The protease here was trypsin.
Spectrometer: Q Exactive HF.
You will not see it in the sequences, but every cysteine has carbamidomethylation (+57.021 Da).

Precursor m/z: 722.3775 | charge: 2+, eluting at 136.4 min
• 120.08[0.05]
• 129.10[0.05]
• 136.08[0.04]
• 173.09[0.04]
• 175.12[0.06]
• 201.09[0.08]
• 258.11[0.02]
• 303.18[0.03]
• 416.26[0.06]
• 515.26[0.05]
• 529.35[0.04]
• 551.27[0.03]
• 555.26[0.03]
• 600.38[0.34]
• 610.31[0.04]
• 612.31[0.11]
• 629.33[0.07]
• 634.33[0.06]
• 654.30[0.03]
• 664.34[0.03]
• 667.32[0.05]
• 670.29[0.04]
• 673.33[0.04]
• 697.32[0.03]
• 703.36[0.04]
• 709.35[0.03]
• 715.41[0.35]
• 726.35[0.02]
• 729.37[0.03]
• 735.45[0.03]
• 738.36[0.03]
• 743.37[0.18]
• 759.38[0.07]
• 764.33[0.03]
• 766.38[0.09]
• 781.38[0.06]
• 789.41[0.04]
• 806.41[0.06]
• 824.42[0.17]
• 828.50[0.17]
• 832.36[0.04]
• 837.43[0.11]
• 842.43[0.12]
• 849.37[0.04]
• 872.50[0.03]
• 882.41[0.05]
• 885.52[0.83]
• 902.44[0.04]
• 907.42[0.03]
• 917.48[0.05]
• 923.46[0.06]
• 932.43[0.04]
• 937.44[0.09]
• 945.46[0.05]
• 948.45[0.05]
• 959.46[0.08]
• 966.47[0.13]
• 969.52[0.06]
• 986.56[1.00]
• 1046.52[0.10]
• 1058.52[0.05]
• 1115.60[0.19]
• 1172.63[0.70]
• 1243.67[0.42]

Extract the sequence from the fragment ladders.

The uncharged mass of the precursor at m/z 722.3775 (2+) is 1442.740 Da.

y-ion series, C-terminus onward, starting at 19.018 (water plus a proton):
y1 175.12: +156.10 = R
y2 303.18: +128.06 = Q
y3 416.26: +113.08 = L/I
y4 529.35: +113.09 = L/I
y5 600.38: +71.03 = A
y6 715.41: +115.03 = D
y7 828.50: +113.09 = L/I
y8 885.52: +57.02 = G
y9 986.56: +101.04 = T
y10 1115.60: +129.04 = E
y11 1172.63: +57.03 = G
y12 1243.67: +71.04 = A
How far from the last y ion to MH+? 200.08 = perhaps A + E (order unknown)

From these steps alone: [200.08]AGETGLDALLQR. Each L may be isoleucine.

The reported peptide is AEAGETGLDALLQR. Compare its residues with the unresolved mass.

AE weighs 200.080, for the gap of 200.08.
Its calculated mass is 1442.737 Da, and the precursor gives 1442.740.

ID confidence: near certain
What each peak is:
a2 173.09
y1 175.12
b2 201.09
int EAG 258.11
y2 303.18
y3 416.26
y4 529.35
y5 600.38
y6 715.41
y7 828.50
y8 885.52
y9 986.56
y10 1115.60
y11 1172.63
y12 1243.67